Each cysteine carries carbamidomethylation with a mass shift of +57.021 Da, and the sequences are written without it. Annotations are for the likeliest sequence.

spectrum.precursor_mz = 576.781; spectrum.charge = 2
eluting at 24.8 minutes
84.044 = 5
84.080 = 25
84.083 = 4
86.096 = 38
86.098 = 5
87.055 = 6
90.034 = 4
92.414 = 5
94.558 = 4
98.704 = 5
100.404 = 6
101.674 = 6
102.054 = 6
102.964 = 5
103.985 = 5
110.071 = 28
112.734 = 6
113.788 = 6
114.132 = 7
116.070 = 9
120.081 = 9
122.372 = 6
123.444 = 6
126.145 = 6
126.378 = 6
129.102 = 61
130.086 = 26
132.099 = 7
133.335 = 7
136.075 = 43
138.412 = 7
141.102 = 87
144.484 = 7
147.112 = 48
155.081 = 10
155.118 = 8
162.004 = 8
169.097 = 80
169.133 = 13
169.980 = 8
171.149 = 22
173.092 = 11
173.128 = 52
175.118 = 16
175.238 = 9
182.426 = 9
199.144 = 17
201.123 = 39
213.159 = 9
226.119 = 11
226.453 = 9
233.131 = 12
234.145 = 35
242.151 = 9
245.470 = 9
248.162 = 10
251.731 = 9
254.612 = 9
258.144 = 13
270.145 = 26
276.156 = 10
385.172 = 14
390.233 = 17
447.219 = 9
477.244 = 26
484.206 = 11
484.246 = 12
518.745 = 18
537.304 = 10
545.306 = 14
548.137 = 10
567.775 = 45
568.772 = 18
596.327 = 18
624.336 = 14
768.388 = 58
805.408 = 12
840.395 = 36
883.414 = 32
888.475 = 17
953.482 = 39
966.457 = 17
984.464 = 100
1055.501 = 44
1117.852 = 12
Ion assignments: y1 +K at 147.112; y2 +S at 234.145; y4 +GV at 390.233; y5 +F at 537.304; y6 +S at 624.336; y8 +GS at 768.388; y9 +D at 883.414; y10 +T at 984.464; y11 +A at 1055.501; b2 +PA at 169.097; b3 +T at 270.145; b4 +D at 385.172; y1-H2O at 129.102; y1-NH3 at 130.086; y10-H2O at 966.457; a2 at 141.102; a3 at 242.151; precursor-H2O 2+ at 567.775; int AT-H2O at 155.081; int AT at 173.092; Imm-K-NH3 at 84.080; Imm-F at 120.081
Proposed peptide: PATDGSSFGVSK
Certainty: 99%
Chemical formula: C49H77N13O19
Species: Prevotella intermedia
Stretches of unproven order: G5-S6, G9-V10

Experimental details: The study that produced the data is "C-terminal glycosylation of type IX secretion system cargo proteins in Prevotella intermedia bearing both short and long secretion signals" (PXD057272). Taxon: Prevotella intermedia ATCC 25611 = DSM 20706. Sample details: strain: ATCC 25611; medium: brain-heart infusion and tryptic soy broth with hemin, vitamin K and cysteine; time: 24 h growth. Proteins were proteolysed with trypsin. Instrument for these spectra: Orbitrap Fusion Lumos.